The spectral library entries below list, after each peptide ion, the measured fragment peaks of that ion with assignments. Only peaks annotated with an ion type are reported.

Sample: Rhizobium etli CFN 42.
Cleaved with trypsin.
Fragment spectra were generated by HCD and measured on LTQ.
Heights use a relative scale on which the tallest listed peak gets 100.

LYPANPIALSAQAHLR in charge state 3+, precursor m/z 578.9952
[
136.076 (100) = Y immonium
249.161 (99) = a2
966.552 (79) = y9
283.142 (76) = internal PAN
782.431 (74) = y7
175.120 (64) = y1
1176.689 (57) = y11
588.848 (46) = y11^2+
895.518 (46) = y8
486.946 (41) = y14^3+
729.914 (36) = y14^2+
110.072 (31) = H immonium
624.360 (25) = y5
645.872 (23) = y12^2+
765.410 (22) = y7-NH3
496.301 (22) = y4
277.155 (21) = b2
695.396 (20) = y6
]
Probability: 99%

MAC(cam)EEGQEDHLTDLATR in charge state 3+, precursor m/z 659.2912
[
887.393 (100) = y15^2+
922.911 (75) = y16^2+
678.333 (69) = y12^2+
175.091 (67) = a2
742.856 (66) = y13^2+
807.376 (61) = y14^2+
676.365 (50) = y6
460.290 (40) = y4
203.086 (37) = b2
798.373 (34) = y14-H2O^2+
133.044 (33) = C(cam) immonium
789.448 (30) = y7
733.851 (25) = y13-H2O^2+
926.510 (25) = y8
175.120 (24) = y1
363.117 (23) = b3
591.931 (23) = y15^3+
878.884 (21) = y15-NH3^2+
1041.535 (21) = y9
290.082 (20) = internal C(cam)E
262.087 (19) = internal C(cam)E-CO
1170.579 (18) = y10
173.093 (16) = internal AT
575.317 (16) = y5
419.124 (14) = internal C(cam)EE
347.205 (12) = y3
463.758 (10) = y8^2+
232.076 (10) = internal AC(cam)
110.072 (10) = H immonium
878.391 (9) = y15-H2O^2+
1355.660 (8) = y12
649.826 (8) = y11^2+
]
Probability: 99%

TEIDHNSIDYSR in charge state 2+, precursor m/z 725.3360
[
854.403 (100) = y7
425.216 (73) = y3
231.099 (69) = b2
1106.489 (64) = y9
991.462 (56) = y8
740.361 (51) = y6
496.235 (48) = y8^2+
610.291 (43) = y10^2+
553.749 (38) = y9^2+
716.829 (36) = parent-NH3^2+
203.104 (34) = a2
175.120 (34) = y1
1219.574 (25) = y10
716.330 (24) = parent-H2O^2+
568.273 (23) = a5
110.072 (22) = H immonium
1025.454 (21) = b9
596.270 (18) = b5
540.243 (16) = y4
710.310 (15) = b6
253.094 (13) = internal DH
601.286 (12) = y10-H2O^2+
262.152 (11) = y2
797.345 (10) = b7
545.237 (10) = y9-NH3^2+
837.375 (9) = y7-NH3
665.808 (5) = y11-H2O^2+
674.814 (5) = y11^2+
523.215 (5) = y4-NH3
544.742 (5) = y9-H2O^2+
252.111 (4) = internal HN
366.179 (4) = internal IDH
]
Probability: 99%